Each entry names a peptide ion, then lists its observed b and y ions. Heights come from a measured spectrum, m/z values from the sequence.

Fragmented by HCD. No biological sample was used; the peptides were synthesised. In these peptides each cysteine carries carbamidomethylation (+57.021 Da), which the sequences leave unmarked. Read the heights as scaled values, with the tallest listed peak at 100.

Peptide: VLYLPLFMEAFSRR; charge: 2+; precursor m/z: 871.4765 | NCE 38
{175.119, 25} [y_1]
{213.160, 100} [b_2]
{376.223, 48} [b_3]
{448.724, 1} [y_7 2+]
{522.258, 3} [y_8 2+]
{565.320, 1} [y_4]
{578.800, 2} [y_9 2+]
{586.360, 2} [b_5]
{627.327, 45} [y_10 2+]
{636.358, 9} [y_5]
{683.869, 10} [y_11 2+]
{765.400, 11} [y_6]
{821.942, 5} [y_13 2+]
{896.441, 4} [y_7]
{1043.509, 5} [y_8]
{1156.593, 3} [y_9]
{1253.646, 30} [y_10]
{1366.730, 3} [y_11]
{1529.793, 2} [y_12]
{1567.834, 1} [b_13]

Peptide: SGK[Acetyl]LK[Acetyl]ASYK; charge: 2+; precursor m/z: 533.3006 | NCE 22
{145.061, 4} [b_2]
{147.113, 14} [y_1]
{310.176, 13} [y_2]
{315.166, 100} [b_3]
{397.208, 26} [y_3]
{428.250, 29} [b_4]
{461.274, 76} [y_7 2+]
{468.245, 43} [y_4]
{489.785, 22} [y_8 2+]
{598.356, 23} [b_5]
{638.351, 73} [y_5]
{669.393, 15} [b_6]
{751.435, 92} [y_6]
{756.425, 6} [b_7]
{919.488, 6} [b_8]
{921.540, 6} [y_7]

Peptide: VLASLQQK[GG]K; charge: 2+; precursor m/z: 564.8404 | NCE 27
{147.113, 7} [y_1]
{213.160, 71} [b_2]
{284.197, 19} [b_3]
{371.229, 8} [b_4]
{379.730, 4} [y_5 2+]
{389.251, 9} [y_2]
{423.246, 8} [y_6 2+]
{458.764, 44} [y_7 2+]
{484.313, 4} [b_5]
{515.306, 28} [y_8 2+]
{517.309, 13} [y_3]
{612.372, 3} [b_6]
{645.368, 26} [y_4]
{740.430, 1} [b_7]
{758.452, 18} [y_5]
{845.484, 46} [y_6]
{916.521, 100} [y_7]
{982.568, 3} [b_8]
{1029.605, 6} [y_8]

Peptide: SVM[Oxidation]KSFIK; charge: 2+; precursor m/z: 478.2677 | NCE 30
{147.113, 99} [y_1]
{187.108, 49} [b_2]
{260.197, 23} [y_2]
{334.143, 9} [b_3]
{385.217, 53} [y_6 2+]
{407.265, 11} [y_3]
{434.752, 28} [y_7 2+]
{494.297, 39} [y_4]
{622.392, 42} [y_5]
{696.339, 22} [b_6]
{769.428, 100} [y_6]
{809.423, 13} [b_7]

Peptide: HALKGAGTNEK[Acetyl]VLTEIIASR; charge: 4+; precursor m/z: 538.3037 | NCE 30
{175.119, 13} [y_1]
{209.103, 8} [b_2]
{223.640, 3} [y_4 2+]
{262.151, 13} [y_2]
{322.187, 4} [b_3]
{333.188, 56} [y_3]
{383.872, 34} [b_11 3+]
{395.227, 2} [y_7 2+]
{416.895, 11} [b_12 3+]
{425.730, 3} [b_9 2+]
{446.272, 94} [y_4]
{488.272, 39} [b_14 3+]
{490.251, 14} [b_10 2+]
{559.356, 64} [y_5]
{575.304, 98} [b_11 2+]
{578.341, 7} [b_6]
{624.838, 100} [b_12 2+]
{635.362, 8} [b_7]
{659.365, 3} [b_19 3+]
{681.380, 29} [b_13 2+]
{688.399, 52} [y_6]
{731.904, 7} [b_14 2+]
{789.446, 76} [y_7]
{796.426, 22} [b_15 2+]
{850.453, 7} [b_9]
{852.968, 3} [b_16 2+]
{902.531, 27} [y_8]
{979.496, 4} [b_10]
{1001.599, 4} [y_9]

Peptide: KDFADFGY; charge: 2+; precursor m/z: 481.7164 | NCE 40
{182.081, 100} [y_1]
{239.103, 34} [y_2]
{244.129, 20} [b_2]
{386.171, 1} [y_3]
{391.198, 11} [b_3]
{462.235, 11} [b_4]
{577.262, 30} [b_5]
{724.330, 2} [b_6]
{781.352, 1} [b_7]